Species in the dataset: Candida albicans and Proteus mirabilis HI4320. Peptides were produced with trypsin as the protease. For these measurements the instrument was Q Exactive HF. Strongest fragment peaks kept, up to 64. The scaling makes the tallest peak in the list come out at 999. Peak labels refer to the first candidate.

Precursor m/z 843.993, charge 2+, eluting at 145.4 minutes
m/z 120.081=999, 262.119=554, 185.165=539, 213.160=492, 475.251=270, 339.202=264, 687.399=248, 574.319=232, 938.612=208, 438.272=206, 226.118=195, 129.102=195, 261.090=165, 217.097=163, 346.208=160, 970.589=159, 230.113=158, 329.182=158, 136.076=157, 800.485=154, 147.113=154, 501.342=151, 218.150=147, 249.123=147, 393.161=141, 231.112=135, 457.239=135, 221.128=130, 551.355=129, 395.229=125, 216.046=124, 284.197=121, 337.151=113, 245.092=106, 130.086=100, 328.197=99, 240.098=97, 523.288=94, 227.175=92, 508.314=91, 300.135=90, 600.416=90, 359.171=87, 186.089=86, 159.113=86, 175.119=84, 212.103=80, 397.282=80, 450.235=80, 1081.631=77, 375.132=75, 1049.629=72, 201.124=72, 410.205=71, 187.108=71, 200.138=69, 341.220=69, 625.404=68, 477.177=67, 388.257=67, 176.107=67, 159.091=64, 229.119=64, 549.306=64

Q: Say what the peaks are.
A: y1+ +K at 147.11, y2+ +A at 218.15, y3+ +Q at 346.21, y4+ +E at 475.25, y5+ +V at 574.32, y6+ +L at 687.40, y7+ +L at 800.49, y9+ +GL at 970.59, b2+ +VL at 213.16, y1-H2O+ at 129.10, y1-NH3+ at 130.09, y2-H2O+ at 200.14, y2-NH3+ at 201.12, y3-H2O+ at 328.20, y3-NH3+ at 329.18, y4-H2O+ at 457.24, y10-NH3+ at 1081.63, a2+ at 185.17, internal QG at 186.09, internal TQ-H2O at 212.10, internal FT-CO at 221.13, internal LL at 227.18, internal VE at 229.12, internal TQ at 230.11, internal FT-H2O at 231.11, internal FT at 249.12, internal GLL at 284.20, internal GLLL at 397.28, F immonium at 120.08

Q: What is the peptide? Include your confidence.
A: VLFTQQGLLLVEQAK, 99%

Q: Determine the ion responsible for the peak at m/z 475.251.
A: What appears at m/z 475.251 is y4+, namely the last 4 residues (EQAK), charge 1+.